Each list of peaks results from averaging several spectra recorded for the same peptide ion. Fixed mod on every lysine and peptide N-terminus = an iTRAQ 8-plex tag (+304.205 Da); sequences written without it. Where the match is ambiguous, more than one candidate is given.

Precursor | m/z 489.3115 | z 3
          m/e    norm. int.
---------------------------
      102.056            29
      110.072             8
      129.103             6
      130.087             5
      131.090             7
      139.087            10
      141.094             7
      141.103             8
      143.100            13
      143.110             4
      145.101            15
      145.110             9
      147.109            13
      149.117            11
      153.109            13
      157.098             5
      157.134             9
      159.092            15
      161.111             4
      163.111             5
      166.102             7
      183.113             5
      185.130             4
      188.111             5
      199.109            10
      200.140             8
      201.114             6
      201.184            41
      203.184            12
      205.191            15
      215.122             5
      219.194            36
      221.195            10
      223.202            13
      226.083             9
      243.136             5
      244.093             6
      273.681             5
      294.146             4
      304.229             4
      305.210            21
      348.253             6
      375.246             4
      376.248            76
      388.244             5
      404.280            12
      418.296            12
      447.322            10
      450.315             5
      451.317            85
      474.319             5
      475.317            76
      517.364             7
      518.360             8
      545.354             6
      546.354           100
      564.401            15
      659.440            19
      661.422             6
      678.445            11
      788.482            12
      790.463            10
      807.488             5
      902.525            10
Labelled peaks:
  451.317 y1
  564.401 y2
  678.445 y3
  807.488 y4
  376.248 b1
  475.317 b2
  546.354 b3
  659.440 b4
  788.482 b5
  902.525 b6
  661.422 y3-NH3
  790.463 y4-NH3
  348.253 a1
  447.322 a2
  518.360 a3
  157.134 int. AI-CO
  185.130 int. AI
  226.083 int. EN-H2O
  243.136 int. IE
  244.093 int. EN
  102.056 imm. E
  305.210 intact tag
What it could be:
1. AVAIENLK, probability 99%
Modifications: only the fixed ones; Theoretical neutral mass: 1464.9125 Da; Explained intensity: 57%; Bonds covered: 7 of 7; Protein match: ATP-dependent 6-phosphofructokinase isozyme 1 (pfkA, P0A796)

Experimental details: Source species: Escherichia coli. Fragmentation mode: HCD.